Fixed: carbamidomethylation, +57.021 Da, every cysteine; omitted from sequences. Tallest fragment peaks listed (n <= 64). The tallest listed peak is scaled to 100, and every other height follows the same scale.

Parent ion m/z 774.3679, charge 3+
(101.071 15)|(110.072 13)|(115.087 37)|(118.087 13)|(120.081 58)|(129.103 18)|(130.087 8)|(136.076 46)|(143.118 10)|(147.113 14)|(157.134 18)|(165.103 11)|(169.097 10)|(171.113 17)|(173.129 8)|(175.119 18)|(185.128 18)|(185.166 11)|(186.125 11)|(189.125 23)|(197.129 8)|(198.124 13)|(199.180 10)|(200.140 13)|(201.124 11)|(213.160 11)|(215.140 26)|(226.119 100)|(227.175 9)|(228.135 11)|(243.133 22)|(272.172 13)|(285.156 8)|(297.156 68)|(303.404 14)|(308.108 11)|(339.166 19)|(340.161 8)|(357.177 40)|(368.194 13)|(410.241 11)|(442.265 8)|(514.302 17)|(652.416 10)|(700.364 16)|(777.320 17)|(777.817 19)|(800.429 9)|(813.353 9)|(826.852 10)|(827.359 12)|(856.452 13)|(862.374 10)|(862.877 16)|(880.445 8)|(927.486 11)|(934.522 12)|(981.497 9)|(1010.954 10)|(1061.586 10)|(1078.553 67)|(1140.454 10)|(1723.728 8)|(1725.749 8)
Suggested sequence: FCQEFQHYPAMGGVAPQALAV [probable, 90%]
Modifications: only the fixed ones
Elemental formula: C105H153N27O29S2
Explained intensity: 26%
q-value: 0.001
Species: Mus musculus
Neutral mass: 2320.082 Da
Cleavage: one end was not made by the enzyme
Residues the ladder does not order: F1-C2, Q3-Y8, P9-G13, P16-L19
Fragment annotation: 101.07 is imm. Q | 110.07 is imm. H | 118.09 is y1 | 120.08 is imm. F | 136.08 is imm. Y | 171.11 is y2-H2O | 189.13 is y2 | 308.11 is b2 | 777.32 is b13²⁺ | 777.82 is b13²⁺ iso1 | 826.85 is b14²⁺ | 827.36 is b14²⁺ iso1 | 862.37 is b15²⁺ | 862.88 is b15²⁺ iso1 | 1140.45 is b8 | 1723.73 is b15

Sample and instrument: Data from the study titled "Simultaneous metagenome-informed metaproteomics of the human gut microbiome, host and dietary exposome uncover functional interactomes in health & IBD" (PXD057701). The study's record names Homo sapiens and Mus musculus. Digestion enzyme: trypsin. The fragmentation method was HCD.